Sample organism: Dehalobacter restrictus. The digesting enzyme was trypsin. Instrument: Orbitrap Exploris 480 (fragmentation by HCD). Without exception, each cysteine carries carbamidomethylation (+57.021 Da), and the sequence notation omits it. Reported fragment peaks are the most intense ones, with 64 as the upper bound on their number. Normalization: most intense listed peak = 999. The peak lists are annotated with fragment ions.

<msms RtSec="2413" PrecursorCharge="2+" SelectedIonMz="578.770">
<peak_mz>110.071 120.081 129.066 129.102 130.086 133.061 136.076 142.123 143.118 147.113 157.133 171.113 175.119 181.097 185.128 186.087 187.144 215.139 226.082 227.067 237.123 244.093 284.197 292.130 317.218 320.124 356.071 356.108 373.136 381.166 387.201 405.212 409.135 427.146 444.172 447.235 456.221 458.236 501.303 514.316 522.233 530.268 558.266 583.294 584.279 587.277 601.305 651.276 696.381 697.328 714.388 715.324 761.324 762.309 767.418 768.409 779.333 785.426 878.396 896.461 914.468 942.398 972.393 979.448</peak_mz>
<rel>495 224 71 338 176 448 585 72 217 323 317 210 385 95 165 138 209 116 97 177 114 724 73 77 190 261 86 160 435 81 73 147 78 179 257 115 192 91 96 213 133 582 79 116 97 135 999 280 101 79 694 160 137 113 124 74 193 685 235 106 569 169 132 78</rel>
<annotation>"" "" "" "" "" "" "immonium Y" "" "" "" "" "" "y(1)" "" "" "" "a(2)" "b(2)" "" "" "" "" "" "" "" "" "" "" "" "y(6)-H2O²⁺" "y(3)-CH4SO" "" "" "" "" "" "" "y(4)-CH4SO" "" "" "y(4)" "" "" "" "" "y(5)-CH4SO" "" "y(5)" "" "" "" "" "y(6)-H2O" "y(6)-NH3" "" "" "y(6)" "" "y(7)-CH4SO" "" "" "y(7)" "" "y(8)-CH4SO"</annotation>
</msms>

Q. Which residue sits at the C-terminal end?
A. That is arginine (R).

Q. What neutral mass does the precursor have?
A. Applying (m/z − 1.00728) × 2 yields 1155.525 Da.

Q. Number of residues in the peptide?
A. 9 amino acid residues.

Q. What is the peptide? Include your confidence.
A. LTYQEAM[+15.9949]ER (near certain, 99%)